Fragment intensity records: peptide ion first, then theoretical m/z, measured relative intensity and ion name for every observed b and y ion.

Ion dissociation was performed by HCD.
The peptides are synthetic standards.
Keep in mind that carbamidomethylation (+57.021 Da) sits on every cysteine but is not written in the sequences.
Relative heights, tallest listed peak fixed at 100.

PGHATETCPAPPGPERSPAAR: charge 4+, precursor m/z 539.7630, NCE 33
155.081:3 "b2";
175.119:3 "y1";
292.140:2 "b3";
297.138:1 "b6^2";
329.193:1 "y6^2";
346.521:2 "y10^3";
347.661:4 "b7^2";
363.178:3 "b4";
378.872:24 "y11^3";
427.677:8 "b8^2";
434.902:5 "y13^3";
442.241:1 "y8^2";
464.225:1 "b5";
470.752:3 "y9^2";
476.203:3 "b9^2";
488.246:2 "y14^3";
511.722:2 "b10^2";
519.278:21 "y10^2";
567.804:100 "y11^2";
593.268:5 "b6";
603.323:9 "y12^2";
651.849:71 "y13^2";
694.315:6 "b7";
731.865:3 "y14^2";
854.346:12 "b8";
1022.436:2 "b10"

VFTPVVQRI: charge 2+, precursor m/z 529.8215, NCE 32
132.102:10 "y1";
247.144:39 "b2";
288.203:1 "y2";
348.192:10 "b3";
356.229:34 "y6^2";
406.753:9 "y7^2";
416.262:9 "y3";
515.330:24 "y4";
614.398:22 "y5";
711.451:100 "y6";
812.499:39 "y7";
959.567:5 "y8"

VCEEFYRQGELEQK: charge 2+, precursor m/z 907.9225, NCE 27
147.113:18 "y1";
260.106:26 "b2";
275.171:47 "y2";
389.149:12 "b3";
404.214:16 "y3";
517.298:29 "y4";
518.192:15 "b4";
646.341:3 "y5";
649.777:13 "b10^2";
665.260:4 "b5";
703.362:11 "y6";
706.319:11 "b11^2";
713.852:14 "y11^2";
770.840:9 "b12^2";
778.373:17 "y12^2";
828.323:4 "b6";
831.421:11 "y7";
834.870:4 "b13^2";
858.388:51 "y13^2";
984.424:18 "b7";
987.522:15 "y8";
1112.483:11 "b8";
1150.585:19 "y9";
1169.504:4 "b9";
1297.654:21 "y10";
1298.547:51 "b10";
1411.631:37 "b11";
1426.696:6 "y11";
1540.674:100 "b12";
1555.739:23 "y12"

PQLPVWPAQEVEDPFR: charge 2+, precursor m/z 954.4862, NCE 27
175.119:6 "y1";
226.119:100 "b2";
339.203:93 "b3";
419.240:44 "y3";
436.255:5 "b4";
534.267:5 "y4";
535.324:14 "b5";
594.288:3 "y10^2";
663.310:2 "y5";
687.328:6 "y11^2";
721.403:26 "b6";
762.378:4 "y6";
785.388:15 "y13^2";
818.456:2 "b7";
841.930:14 "y14^2";
889.493:1 "b8";
891.421:3 "y7";
1019.479:3 "y8";
1090.516:4 "y9";
1146.594:2 "b10";
1187.569:58 "y10";
1373.648:15 "y11";
1472.717:4 "y12";
1489.732:3 "b13";
1569.770:39 "y13";
1682.854:4 "y14"

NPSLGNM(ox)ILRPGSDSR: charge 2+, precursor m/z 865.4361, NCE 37
175.119:9 "y1";
212.103:10 "b2";
262.151:100 "y2";
299.135:3 "b3";
377.178:2 "y3";
469.241:2 "b5";
500.780:1 "y9^2";
583.283:1 "b6";
618.284:19 "y6";
1112.588:1 "b10";
1468.721:3 "b14"